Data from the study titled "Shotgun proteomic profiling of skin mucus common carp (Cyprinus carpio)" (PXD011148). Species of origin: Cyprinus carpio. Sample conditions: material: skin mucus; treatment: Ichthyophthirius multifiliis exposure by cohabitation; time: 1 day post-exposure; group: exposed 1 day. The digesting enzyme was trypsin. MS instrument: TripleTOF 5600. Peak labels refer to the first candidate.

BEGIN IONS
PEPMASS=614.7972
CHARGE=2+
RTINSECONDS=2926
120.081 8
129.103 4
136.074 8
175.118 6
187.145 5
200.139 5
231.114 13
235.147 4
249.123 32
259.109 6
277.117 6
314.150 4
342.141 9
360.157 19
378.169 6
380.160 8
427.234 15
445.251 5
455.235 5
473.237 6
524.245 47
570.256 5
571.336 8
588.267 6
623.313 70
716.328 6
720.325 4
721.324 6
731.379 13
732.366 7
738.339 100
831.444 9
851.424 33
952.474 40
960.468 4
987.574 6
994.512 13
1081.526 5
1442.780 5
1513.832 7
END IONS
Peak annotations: 175.118 is y(1) +R | 524.245 is y(4) +GYE | 623.313 is y(5) +V | 738.339 is y(6) +D | 851.424 is y(7) +I | 952.474 is y(8) +T | 277.117 is b(2) +EF | 378.169 is b(3) +T | 720.325 is y(6)-H2O | 1081.526 is y(9)-H2O | 259.109 is b(2)-H2O | 360.157 is b(3)-H2O | 473.237 is b(4)-H2O | 588.267 is b(5)-H2O | 249.123 is a(2) | 120.081 is immonium F | 136.074 is immonium Y
Candidate sequences:
- EFTIDVGYER - 99%
Mods: none
Molecular formula: C55H81N13O19
Mass error: +2.2 ppm
Intensity explained: 71%
Bond coverage: 6 of 9
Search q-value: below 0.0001
Measured neutral mass: 1227.580 Da